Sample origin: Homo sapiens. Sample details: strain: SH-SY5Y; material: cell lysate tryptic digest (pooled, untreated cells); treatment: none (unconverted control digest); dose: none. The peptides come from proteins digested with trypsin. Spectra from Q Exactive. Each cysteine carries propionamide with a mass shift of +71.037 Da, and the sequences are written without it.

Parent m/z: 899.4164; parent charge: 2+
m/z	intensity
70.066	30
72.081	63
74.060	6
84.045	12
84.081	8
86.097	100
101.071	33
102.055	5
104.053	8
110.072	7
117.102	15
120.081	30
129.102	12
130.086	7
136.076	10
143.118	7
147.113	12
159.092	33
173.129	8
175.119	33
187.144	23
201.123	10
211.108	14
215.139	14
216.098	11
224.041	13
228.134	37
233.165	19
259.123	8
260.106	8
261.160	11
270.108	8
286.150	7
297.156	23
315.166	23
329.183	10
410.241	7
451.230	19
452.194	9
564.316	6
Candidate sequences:
  WSQEDMLTLLECMK (confidence 60%)
Labelled peaks: 147.113 is y1+; 452.194 is y3+; 129.102 is y1-H2O+; 130.086 is y1-NH3+; 74.060 is immonium T; 84.045 is immonium E-H2O; 84.081 is immonium K-NH3; 86.097 is immonium L/I; 101.071 is immonium Q; 102.055 is immonium E; 104.053 is immonium M; 159.092 is immonium W